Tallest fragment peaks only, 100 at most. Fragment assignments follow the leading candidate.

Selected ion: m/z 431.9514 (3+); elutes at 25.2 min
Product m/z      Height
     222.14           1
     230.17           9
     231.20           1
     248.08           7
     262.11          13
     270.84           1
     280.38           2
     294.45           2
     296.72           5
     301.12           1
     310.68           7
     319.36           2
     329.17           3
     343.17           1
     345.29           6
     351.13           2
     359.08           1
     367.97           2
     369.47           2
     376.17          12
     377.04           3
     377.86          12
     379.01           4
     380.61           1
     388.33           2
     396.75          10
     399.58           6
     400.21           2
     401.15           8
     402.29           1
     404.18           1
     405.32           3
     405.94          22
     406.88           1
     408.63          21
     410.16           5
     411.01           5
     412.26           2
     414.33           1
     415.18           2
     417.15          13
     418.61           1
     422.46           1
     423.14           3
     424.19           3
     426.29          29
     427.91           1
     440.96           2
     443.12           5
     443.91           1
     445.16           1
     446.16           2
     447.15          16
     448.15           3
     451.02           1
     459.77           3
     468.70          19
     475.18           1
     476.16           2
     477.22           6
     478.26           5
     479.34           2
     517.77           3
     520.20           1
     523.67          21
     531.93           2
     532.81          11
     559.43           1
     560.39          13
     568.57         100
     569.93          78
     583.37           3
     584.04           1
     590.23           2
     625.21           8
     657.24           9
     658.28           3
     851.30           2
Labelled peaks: 376.17 (y1) | 447.15 (y2) | 560.39 (y3) | 657.24 (y4) | 329.17 (y4++) | 377.86 (y5++) | 851.30 (y6) | 443.12 (b2) | 459.77 (b7++) | 377.04 (y1 isotope) | 448.15 (y2 isotope) | 658.28 (y4 isotope)
Possible identities:
  (tmt)-GRPPPLAK(tmt): firm, 98%
Chemical formula: C54[13C]8H106N14[15N]2O13
Precursor mass error: -0.8 ppm
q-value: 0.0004
Protein: Protein FAM171B (Fam171b, Q14CH0)
Residues: 798-805
Order taken from the database: G1-R2

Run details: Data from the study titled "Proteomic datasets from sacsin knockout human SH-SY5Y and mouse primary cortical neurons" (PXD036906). organism=Mus musculus. Digestion protease: trypsin. MS/MS fragmentation: CID. Expect fragment mass errors of up to 0.5 m/z.